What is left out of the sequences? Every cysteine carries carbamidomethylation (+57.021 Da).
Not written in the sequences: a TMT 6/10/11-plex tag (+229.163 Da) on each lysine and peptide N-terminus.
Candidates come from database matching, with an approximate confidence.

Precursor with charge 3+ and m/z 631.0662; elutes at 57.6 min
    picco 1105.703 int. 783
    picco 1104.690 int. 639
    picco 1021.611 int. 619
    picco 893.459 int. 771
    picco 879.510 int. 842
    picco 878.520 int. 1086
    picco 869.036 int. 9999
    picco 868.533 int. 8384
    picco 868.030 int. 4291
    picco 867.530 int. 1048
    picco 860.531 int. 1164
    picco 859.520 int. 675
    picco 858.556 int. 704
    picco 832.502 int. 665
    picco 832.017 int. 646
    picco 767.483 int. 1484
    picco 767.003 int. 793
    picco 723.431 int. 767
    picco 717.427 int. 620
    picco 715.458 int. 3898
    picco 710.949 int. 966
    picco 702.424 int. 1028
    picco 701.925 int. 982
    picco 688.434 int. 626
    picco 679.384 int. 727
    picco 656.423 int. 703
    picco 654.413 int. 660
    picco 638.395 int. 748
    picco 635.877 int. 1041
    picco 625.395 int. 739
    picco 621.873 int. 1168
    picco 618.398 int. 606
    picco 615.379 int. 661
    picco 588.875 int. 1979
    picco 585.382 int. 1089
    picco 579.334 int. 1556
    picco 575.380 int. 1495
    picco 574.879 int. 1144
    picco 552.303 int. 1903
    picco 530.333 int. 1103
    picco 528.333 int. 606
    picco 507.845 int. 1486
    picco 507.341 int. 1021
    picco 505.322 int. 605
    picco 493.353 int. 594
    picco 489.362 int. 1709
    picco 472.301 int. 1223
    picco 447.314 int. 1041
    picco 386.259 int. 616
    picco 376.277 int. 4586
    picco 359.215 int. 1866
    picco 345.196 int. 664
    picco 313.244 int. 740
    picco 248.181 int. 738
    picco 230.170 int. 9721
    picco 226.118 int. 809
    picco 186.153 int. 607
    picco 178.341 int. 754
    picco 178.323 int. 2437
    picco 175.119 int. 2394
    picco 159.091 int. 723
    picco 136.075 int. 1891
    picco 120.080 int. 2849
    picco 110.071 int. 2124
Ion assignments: 376.277 -> y1 +K, 489.362 -> y2 +I, 618.398 -> y3 +E, 715.458 -> y4 +P, 878.520 -> y5 +Y, 767.003 -> y9²⁺, 359.215 -> b1 +E, 472.301 -> b2 +I, 585.382 -> b3 +L, 656.423 -> b4 +A, 507.341 -> b5²⁺ +K, 588.875 -> b6²⁺ +Y, 701.925 -> b8²⁺ +PE, 625.395 -> parent-NH3³⁺, 136.075 -> immonium Y, 230.170 -> whole tag, 702.424 -> b8²⁺ iso1
ID: EILAKYPEIK [near certain]
Modifications: only the fixed ones
Formula: C81[13C]12H154N15[15N]3O22
Calculated mass: 1890.1799 Da
Mass error: -1.6 ppm
Bond coverage: 9 of 9
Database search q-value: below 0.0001
Protein: Sphingolipid delta(4)-desaturase DES1 (DEGS1, O15121)
Position in protein: 25-34
Observed mass: 1890.177 Da

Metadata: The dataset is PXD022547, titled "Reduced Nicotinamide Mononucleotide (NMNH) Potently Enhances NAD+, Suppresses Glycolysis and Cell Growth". The sample was obtained from Homo sapiens. Sample conditions: material: cultured cells. Peptides were generated by digestion with trypsin. Instrument: Orbitrap Fusion Lumos, HCD.